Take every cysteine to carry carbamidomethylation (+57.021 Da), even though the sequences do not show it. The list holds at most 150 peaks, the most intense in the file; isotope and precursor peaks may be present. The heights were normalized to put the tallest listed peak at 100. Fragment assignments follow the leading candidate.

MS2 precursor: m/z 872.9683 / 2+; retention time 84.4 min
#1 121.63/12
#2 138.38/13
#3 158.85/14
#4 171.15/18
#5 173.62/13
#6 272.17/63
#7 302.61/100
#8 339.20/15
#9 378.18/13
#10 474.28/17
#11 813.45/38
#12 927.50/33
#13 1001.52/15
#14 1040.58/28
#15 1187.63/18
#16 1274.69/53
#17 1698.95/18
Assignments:
| m/z | ion |
|---|---|
| 474.28 | y3 |
| 813.45 | y6 |
| 927.50 | y7 |
| 1040.58 | y8 |
| 1274.69 | y10 |
| 171.15 | a2 |
Candidates, best first:
1. VVNSASFLNPLELWR (good, 90%)
Calculated mass: 1743.9308 Da
Share of listed intensity explained: 39%
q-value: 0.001
Measured neutral mass: 1743.922 Da
Order taken from the database: V1-A5, S6-F7, P10-E12, L13-R15

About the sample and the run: The analysed material came from Aspergillus brasiliensis CBS 101740. Sample details: strain: CBS 101740; material: conidia; treatment: untreated control; dose: 0 J/cm2. Proteolysis was carried out with trypsin. The data come from Q Exactive HF.